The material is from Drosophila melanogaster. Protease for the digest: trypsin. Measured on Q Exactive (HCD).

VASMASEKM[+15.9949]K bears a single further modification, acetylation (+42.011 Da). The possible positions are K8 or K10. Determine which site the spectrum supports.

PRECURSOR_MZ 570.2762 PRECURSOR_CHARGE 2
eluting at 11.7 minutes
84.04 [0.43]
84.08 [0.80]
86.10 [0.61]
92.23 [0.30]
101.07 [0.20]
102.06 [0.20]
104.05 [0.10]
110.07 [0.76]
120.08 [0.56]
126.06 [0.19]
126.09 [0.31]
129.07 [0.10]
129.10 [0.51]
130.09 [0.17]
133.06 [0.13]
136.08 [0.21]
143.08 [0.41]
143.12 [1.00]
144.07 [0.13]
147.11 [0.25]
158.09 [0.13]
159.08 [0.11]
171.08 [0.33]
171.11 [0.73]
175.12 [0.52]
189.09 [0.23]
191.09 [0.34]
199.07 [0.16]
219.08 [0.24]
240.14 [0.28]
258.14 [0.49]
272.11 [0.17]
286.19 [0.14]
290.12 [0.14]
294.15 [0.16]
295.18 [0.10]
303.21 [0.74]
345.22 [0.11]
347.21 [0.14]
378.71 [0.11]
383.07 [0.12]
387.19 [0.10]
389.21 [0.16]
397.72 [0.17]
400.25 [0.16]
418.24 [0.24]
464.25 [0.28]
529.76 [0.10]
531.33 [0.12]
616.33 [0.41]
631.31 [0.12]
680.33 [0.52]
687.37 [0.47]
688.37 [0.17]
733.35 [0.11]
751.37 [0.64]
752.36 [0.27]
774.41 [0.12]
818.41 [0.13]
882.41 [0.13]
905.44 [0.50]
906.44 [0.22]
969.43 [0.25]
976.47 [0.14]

K8 bears the modification, and the peptide is VASMASEK[+42.0106]M[+15.9949]K. Ion(s) y1 at 147.11 and y2 at 294.15: match for K8, no match for K10.

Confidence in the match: probable, 90%
Fragment ions:
mz,ion
147.11,y1
294.15,y2
464.25,y3
680.33,y5
751.37,y6
882.41,y7
969.43,y8
171.11,b2
258.14,b3
129.10,y1-H2O
130.09,y1-NH3
616.33,y5-CH4SO
687.37,y6-CH4SO
733.35,y6-H2O
818.41,y7-CH4SO
905.44,y8-CH4SO
240.14,b3-H2O
143.12,a2
272.11,int. ASM-H2O
290.12,int. ASM
387.19,int. SEK[+42.0106]
84.04,imm(E-H2O)
84.08,imm(K-NH3)
102.06,imm(E)
104.05,imm(M)
126.09,imm(K(ac)-NH3)